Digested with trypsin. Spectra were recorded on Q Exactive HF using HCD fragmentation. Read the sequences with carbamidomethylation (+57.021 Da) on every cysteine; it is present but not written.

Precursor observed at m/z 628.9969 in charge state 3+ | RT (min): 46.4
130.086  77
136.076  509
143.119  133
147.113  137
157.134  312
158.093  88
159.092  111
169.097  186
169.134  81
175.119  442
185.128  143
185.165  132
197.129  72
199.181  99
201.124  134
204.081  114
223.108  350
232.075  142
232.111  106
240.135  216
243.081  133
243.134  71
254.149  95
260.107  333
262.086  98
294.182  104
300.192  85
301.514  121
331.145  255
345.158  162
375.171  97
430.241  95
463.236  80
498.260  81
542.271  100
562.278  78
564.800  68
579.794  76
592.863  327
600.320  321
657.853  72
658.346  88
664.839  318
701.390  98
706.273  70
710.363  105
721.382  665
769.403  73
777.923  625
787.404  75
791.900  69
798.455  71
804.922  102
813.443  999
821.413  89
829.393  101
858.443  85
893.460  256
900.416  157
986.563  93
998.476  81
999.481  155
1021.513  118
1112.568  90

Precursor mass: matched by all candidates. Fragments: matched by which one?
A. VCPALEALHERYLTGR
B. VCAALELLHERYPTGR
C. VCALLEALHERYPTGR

Candidate C. Matching the b and y ions to the spectrum gives 4 for A, 8 for B and 11 for C.

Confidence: 0.99
Peak annotations: 813.44: y14^2+, 721.38: y12^2+, 777.92: y13^2+, 136.08: imm(Y), 175.12: y1, 260.11: b2, 600.32: y10^2+, 664.84: y11^2+, 157.13: int(AL-CO), 893.46: y15^2+, 331.15: b3, 345.16: int(CAL), 185.13: int(AL), 232.08: int(CA), 204.08: int(CA-CO), 232.11: a2, 804.92: y14-NH3^2+, 430.24: y4, 158.09: y1-NH3, 998.48: y8-NH3, 243.13: int(LE), 564.80: y9^2+